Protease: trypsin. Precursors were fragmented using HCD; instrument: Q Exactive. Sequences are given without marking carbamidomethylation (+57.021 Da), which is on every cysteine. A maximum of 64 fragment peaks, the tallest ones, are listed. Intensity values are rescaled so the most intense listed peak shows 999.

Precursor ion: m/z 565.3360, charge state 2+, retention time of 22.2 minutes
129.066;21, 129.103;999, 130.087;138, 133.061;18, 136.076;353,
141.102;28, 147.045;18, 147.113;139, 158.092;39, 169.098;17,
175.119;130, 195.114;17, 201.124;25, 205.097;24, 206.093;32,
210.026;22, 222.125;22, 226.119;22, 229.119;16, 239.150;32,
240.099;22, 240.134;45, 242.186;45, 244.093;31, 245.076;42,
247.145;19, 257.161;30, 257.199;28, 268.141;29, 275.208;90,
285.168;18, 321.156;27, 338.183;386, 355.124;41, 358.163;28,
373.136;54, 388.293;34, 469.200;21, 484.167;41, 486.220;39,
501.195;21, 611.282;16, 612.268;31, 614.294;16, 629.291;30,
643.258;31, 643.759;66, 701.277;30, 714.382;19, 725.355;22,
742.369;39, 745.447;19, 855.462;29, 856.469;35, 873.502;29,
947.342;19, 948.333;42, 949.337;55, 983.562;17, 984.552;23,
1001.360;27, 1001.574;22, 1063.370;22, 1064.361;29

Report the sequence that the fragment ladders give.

At charge 2+, a precursor m/z of 565.3360 gives a neutral mass of 1128.657 Da.

Here is the y series, read from the C-terminus and starting from water plus a proton (19.018):
y1 147.113: +128.095 = K
y2 275.208: +128.095 = K
y3 388.293: +113.085 = L/I
y? 745.447: +357.154 = residues left unassigned
y? 873.502: +128.055 = Q
y? 1001.574: +128.072 = Q
Delta mass, final y ion to intact peptide (MH+): 128.09 = K

b series, read from the N-terminus, beginning at a proton (1.007):
b2 257.161: +256.154 = a mass that would fit K + Q
b? 629.291: +372.130 = residues left unassigned
b? 742.369: +113.078 = L/I
b? 855.462: +113.093 = L/I
b? 983.562: +128.100 = K
End of the b ladder to MH+ - H2O: 128.09 = K

Given the precursor mass, the b ion at 629.291 and the y ion at 745.447 break bonds that are 244.07 apart: a mass that would fit D + E

Combined: KQQ<244.07>LLKK. These steps give only the mass of each gap. I and L are not distinguished.

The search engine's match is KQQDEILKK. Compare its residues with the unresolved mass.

244.07 Da is DE, whose residues add up to 244.070.
Peptide mass: 1128.650 Da (calculated).

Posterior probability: 0.99
Identified fragments: 129.103 -> y1-H2O, 130.087 -> y1-NH3, 147.113 -> y1, 239.150 -> b2-H2O, 240.134 -> b2-NH3, 257.161 -> b2, 257.199 -> y2-H2O, 275.208 -> y2, 355.124 -> internal QDE-H2O, 358.163 -> internal DEI, 373.136 -> internal QDE, 388.293 -> y3, 486.220 -> internal QDEI, 501.195 -> internal QQDE, 611.282 -> b5-H2O, 612.268 -> b5-NH3, 629.291 -> b5, 714.382 -> a6, 725.355 -> b6-NH3, 742.369 -> b6, 745.447 -> y6, 855.462 -> b7, 873.502 -> y7, 983.562 -> b8, 1001.574 -> y8